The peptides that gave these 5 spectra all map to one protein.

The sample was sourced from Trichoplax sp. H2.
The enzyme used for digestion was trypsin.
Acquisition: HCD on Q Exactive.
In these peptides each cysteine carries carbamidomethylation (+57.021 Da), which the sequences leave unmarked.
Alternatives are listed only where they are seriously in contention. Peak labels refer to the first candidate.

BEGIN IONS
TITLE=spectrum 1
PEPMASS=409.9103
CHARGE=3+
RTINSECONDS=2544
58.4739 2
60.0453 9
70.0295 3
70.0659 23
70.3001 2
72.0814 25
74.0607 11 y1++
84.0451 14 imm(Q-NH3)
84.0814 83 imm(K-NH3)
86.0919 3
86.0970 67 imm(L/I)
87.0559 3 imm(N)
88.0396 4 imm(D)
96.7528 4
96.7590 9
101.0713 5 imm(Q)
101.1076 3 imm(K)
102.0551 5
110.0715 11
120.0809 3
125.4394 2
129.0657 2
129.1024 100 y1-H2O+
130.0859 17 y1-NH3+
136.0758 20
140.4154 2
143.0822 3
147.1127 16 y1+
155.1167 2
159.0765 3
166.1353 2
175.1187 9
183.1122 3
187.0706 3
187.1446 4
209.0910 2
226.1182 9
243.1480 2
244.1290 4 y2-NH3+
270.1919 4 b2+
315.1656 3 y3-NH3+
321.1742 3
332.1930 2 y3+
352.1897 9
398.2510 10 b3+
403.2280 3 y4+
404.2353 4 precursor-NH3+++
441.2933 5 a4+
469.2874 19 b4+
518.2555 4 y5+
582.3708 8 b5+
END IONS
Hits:
* RIQALKDAANK (prob. 99%)

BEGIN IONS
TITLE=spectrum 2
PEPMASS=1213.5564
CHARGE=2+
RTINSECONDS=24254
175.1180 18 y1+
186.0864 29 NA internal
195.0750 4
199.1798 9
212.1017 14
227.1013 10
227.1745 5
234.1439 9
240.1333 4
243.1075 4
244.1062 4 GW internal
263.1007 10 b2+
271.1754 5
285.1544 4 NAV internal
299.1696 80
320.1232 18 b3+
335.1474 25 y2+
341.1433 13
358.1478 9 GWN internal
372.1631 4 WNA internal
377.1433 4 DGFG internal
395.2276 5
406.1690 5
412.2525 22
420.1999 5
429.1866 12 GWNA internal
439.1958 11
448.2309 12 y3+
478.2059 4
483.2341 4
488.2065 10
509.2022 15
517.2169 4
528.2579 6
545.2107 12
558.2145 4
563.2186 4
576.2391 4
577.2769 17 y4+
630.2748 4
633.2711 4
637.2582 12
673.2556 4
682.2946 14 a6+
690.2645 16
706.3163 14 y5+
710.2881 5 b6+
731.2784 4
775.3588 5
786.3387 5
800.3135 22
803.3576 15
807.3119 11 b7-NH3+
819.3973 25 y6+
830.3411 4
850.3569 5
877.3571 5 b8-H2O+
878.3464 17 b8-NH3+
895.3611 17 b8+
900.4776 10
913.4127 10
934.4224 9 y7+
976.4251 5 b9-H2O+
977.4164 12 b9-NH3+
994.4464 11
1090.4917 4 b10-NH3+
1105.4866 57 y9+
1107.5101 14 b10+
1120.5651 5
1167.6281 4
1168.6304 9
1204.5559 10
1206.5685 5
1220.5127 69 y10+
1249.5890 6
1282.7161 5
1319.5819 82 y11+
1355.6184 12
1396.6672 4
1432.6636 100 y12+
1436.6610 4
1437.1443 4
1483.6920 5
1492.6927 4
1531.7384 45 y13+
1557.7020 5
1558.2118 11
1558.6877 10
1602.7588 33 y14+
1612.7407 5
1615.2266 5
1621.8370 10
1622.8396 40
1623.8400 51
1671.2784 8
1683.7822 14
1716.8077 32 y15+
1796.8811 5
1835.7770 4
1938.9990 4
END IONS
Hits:
* FDGFGWNAVIVDGNDIEELCR (prob. 99%)
Likely also present: NPEFSDIPEDLGPLPEEWIVK (2+, m/z 1212.60): b2+ 212.1017, b3+ 341.1433, b6+ 690.2645, y7+ 900.4776, y10+ 1167.6281, y14+ 1621.8370

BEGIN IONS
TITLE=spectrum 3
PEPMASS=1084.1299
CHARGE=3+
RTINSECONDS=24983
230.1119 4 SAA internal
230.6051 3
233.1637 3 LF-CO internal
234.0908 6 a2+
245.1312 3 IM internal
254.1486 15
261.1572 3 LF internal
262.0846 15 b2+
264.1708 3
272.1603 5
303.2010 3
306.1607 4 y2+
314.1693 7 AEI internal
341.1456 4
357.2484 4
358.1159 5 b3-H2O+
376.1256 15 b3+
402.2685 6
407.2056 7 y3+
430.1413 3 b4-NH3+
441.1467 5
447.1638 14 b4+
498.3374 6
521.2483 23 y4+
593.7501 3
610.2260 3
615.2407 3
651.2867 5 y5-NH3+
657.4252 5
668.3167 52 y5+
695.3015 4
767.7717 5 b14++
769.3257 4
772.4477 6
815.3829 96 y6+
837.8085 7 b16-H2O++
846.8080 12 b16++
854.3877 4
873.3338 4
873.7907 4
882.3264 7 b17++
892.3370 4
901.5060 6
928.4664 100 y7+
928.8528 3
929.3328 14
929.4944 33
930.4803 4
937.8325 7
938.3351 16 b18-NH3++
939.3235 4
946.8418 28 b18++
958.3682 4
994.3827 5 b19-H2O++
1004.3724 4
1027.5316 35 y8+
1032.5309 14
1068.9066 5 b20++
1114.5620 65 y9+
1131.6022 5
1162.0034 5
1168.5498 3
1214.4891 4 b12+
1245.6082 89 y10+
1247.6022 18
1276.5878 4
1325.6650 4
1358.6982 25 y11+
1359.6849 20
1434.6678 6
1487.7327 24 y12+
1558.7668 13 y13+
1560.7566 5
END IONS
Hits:
* CTNASNSGHPTSCCSAAEIMSVLFFNTMR (prob. 99%)

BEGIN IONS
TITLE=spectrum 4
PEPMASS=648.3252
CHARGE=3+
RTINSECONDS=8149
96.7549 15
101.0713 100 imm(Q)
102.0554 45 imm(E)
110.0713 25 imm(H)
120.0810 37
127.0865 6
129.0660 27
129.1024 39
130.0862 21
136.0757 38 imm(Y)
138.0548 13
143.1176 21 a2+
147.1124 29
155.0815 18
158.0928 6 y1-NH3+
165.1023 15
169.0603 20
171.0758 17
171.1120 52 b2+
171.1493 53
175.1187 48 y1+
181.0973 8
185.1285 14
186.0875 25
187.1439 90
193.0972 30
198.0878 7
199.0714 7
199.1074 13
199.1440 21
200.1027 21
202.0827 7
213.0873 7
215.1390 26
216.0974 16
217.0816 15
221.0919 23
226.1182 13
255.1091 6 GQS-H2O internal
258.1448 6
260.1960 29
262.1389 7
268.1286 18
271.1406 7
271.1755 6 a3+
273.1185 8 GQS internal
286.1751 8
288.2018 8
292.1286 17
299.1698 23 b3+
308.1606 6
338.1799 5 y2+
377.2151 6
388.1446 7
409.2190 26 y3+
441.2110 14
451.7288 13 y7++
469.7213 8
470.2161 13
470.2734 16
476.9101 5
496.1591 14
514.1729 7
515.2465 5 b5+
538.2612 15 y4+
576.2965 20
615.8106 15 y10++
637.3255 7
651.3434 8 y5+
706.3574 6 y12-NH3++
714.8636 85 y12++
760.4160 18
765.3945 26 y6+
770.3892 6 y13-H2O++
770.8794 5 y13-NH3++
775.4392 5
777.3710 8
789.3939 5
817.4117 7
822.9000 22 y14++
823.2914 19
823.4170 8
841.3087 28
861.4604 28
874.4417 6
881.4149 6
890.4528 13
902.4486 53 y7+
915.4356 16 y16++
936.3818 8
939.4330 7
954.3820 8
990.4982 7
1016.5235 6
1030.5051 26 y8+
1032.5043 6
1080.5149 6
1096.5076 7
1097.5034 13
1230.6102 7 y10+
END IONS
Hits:
* LGQSEPTSLQHNLEAYR (prob. 99%)
Likely also present: ECSHPTEIETLANSDIK (3+, m/z 648.64): y1+ 147.1124, y2+ 260.1960, b4+ 514.1729, y5+ 576.2965, y7+ 760.4160, b7+ 841.3087, y8+ 861.4604

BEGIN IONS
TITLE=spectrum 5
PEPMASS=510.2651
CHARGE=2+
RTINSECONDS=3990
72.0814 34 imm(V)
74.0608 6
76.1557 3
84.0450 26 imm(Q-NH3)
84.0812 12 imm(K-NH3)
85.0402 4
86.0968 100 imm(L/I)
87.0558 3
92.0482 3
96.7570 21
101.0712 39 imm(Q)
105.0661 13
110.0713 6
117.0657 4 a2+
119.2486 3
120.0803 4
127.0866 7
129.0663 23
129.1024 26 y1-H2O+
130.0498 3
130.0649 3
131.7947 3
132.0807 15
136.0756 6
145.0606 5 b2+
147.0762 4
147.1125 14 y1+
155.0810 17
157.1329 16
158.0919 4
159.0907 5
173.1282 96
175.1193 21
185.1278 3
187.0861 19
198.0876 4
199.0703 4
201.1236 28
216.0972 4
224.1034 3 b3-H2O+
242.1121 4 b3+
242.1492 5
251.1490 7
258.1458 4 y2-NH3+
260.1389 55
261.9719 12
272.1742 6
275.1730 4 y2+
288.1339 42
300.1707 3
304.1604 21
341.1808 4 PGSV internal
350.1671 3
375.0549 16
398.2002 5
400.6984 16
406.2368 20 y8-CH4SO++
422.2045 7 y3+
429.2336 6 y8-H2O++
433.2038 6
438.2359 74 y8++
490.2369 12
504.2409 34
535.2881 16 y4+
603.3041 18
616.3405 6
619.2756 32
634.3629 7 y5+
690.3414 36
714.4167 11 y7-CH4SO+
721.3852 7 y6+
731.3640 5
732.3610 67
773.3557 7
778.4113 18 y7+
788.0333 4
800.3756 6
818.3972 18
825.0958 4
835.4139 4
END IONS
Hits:
* SGPGSVLM(ox)QK (prob. 99%)

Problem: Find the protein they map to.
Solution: Transketolase (TRIADDRAFT_37809, B3S0U4, Trichoplax adhaerens).

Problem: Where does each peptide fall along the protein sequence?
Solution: RIQALKDAANK (12-22), CTNASNSGHPTSCCSAAEIMSVLFFNTMR (30-58), LGQSEPTSLQHNLEAYR (188-204), FDGFGWNAVIVDGNDIEELCR (207-227), SGPGSVLMQK (598-607).

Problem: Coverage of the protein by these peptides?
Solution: 88 of its 624 residues (14%).